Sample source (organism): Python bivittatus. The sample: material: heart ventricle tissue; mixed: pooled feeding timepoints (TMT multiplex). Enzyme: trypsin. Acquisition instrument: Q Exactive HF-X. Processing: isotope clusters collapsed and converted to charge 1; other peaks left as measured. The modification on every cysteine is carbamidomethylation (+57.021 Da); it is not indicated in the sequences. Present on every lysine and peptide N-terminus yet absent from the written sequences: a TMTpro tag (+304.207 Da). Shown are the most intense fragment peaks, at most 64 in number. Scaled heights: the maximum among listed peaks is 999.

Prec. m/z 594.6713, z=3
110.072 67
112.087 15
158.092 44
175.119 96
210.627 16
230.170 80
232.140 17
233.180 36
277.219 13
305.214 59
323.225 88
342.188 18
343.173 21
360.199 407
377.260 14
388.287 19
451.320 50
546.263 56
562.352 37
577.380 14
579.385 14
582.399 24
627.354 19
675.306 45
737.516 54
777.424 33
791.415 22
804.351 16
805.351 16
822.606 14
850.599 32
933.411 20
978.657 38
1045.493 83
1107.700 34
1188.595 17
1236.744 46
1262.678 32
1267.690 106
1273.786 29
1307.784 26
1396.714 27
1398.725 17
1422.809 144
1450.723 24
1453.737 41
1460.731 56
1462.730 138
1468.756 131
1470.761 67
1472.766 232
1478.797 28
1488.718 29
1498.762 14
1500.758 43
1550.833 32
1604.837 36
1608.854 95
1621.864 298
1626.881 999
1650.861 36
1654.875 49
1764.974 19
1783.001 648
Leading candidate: KLQEEADQGR
Estimated confidence: 99%
Modified residues: only the fixed ones | Elemental formula: C63[13C]14H130N18[15N]4O25 | Matched intensity: 25% | Protein: Antithrombin-III (SERPINC1, A0A9F2KUX5) | Taxon: Python bivittatus | Neutral mass: 1780.992 Da | Residues whose order the peaks leave open: none
Fragment ions:
ion	m/z
imm(R-17)	112.087
y(1)-17	158.092
y(1)	175.119
y(2)	232.140
cleaved tag	305.214
y(3)-18	342.188
y(3)-17	343.173
y(3)	360.199
y(5)	546.263
y(6)	675.306
b(1)	737.516
y(7)	804.351
y(7) isotope	805.351
a(2)	822.606
b(2)	850.599
b(3)	978.657
y(9)	1045.493
b(4)	1107.700
b(5)	1236.744
b(6)	1307.784
b(7)	1422.809